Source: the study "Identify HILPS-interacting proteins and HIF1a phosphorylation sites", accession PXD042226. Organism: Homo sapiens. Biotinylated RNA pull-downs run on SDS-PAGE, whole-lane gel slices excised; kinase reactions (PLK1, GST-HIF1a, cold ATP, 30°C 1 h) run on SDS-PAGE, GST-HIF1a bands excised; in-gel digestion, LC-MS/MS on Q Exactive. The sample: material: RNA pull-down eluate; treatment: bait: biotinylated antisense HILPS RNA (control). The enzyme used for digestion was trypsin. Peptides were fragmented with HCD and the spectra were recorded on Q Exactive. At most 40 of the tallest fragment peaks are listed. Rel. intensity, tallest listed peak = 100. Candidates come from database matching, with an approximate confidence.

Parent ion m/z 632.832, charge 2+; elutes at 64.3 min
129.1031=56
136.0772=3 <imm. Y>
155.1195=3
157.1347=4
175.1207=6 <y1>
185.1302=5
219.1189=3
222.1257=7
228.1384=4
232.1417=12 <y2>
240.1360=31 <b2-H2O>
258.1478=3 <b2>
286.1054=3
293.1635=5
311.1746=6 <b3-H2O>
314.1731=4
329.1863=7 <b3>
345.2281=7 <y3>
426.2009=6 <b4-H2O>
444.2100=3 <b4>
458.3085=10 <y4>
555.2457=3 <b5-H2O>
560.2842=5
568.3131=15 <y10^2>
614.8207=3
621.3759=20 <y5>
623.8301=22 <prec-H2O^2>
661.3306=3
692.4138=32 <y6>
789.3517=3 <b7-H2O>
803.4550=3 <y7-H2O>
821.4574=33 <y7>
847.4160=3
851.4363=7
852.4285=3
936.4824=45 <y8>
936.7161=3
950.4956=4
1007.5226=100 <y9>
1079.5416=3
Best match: Q(+0.98)KADEAYLIGR
Posterior probability: 99%
Other contenders: -
Matched intensity: 74%
Cleavages seen: 10 of 10
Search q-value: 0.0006
Protein match: Pyruvate carboxylase, mitochondrial (PC, P11498)
Species: Homo sapiens
Order not shown by the fragments: none